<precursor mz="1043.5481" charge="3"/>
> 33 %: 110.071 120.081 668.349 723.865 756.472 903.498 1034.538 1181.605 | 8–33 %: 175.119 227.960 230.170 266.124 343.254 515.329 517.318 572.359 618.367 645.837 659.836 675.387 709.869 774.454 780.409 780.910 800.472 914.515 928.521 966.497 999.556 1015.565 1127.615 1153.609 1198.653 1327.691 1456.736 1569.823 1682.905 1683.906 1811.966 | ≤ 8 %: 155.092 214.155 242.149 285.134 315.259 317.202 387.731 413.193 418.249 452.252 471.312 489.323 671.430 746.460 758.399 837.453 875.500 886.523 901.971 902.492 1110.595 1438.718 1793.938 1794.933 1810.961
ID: [+229.1629]-STVTGVEMFHQILEEAQAGDQLGALVR (prob. 0.99)
Modified residues: a TMT 6/10/11-plex tag on the N-terminus
Chemical formula: C133[13C]4H223N36[15N]O44S
Theoretical neutral mass: 3127.6175 Da
Error: +1.6 ppm
Intensity explained: 80%
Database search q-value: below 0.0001
Neutral mass: 3127.622 Da
Order not fixed by the main ion series: G19-D20, Q21-L22, G23-V26
Fragment ions: 110.071 -> immonium H | 903.498 -> b7 | 723.865 -> b11++ | 1034.538 -> b8 | 1181.605 -> b9 | 120.081 -> immonium F | 756.472 -> y7 | 774.454 -> b6 | 675.387 -> b5 | 1569.823 -> y15 | 1456.736 -> y14 | 659.836 -> b10++ | 175.119 -> y1 | 1198.653 -> y12 | 230.170 -> intact tag | 999.556 -> y10 | 1683.906 -> y16 isotope | 266.124 -> internal-HQ | 928.521 -> y9 | 780.910 -> b12++ isotope | 1327.691 -> y13 | 1682.905 -> y16 | 515.329 -> y5 | 780.409 -> b12++ | 517.318 -> b3 | 618.367 -> b4 | 1127.615 -> y11 | 1811.966 -> y17 isotope | 1153.609 -> a9 | 214.155 -> internal-QI-CO | 285.134 -> internal-FH | 1110.595 -> y11-NH3 | 413.193 -> internal-FHQ | 418.249 -> b2 | 1810.961 -> y17 | 1794.933 -> y17-NH3 isotope | 317.202 -> b1 | 242.149 -> internal-QI | 1438.718 -> y14-H2O | 746.460 -> a6 | 489.323 -> a3 | 875.500 -> a7 | 1793.938 -> y17-NH3

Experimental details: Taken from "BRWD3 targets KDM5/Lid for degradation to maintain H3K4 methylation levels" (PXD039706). The sample was taken from Drosophila melanogaster. Conditions of this sample: material: embryos; time: 18-24 h after egg laying; extract: anti-HA immunoprecipitation; mixed conditions: BRWD3-HA IP and Oregon-R control IP, 3 replicates each. The peptides result from digestion with trypsin. Instrument: Orbitrap Fusion (fragmentation by HCD).